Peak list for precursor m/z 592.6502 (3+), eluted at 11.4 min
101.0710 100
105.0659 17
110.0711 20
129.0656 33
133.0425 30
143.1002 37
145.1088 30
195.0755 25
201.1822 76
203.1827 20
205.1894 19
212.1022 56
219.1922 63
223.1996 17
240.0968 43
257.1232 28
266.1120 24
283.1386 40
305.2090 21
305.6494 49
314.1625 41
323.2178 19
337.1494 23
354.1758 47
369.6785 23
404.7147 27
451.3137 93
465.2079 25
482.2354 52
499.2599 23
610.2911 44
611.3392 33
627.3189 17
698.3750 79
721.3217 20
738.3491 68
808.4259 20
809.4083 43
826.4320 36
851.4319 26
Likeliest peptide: NPAAQQQLVQSC[Carbamidomethyl]K[iTRAQ8plex] (fairly confident, 95%)
Modifications: carbamidomethylation on C12 and an iTRAQ 8-plex tag on K13 | Chemical formula: C67[13C]7H126N23[15N]O24S | Precursor mass error: -0.8 ppm | Backbone bonds with an ion: 11 of 12 | Neutral mass: 1774.929 Da
Annotated peaks: 101.0710 is imm. Q | 133.0425 is imm. C(cam) | 195.0755 is b2-NH3 | 212.1022 is b2 | 257.1232 is internal QQ | 266.1120 is b3-NH3 | 283.1386 is b3 | 305.2090 is cleaved tag | 337.1494 is b4-NH3 | 354.1758 is b4 | 404.7147 is y4-H2O++ | 451.3137 is y1 | 465.2079 is b5-NH3 | 482.2354 is b5 | 610.2911 is b6 | 611.3392 is y2 | 698.3750 is y3 | 721.3217 is b7-NH3 | 738.3491 is b7 | 808.4259 is y4-H2O | 809.4083 is y4-NH3 | 826.4320 is y4 | 851.4319 is b8

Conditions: Proteolytic enzyme: trypsin. Mass spectrometer: Q Exactive.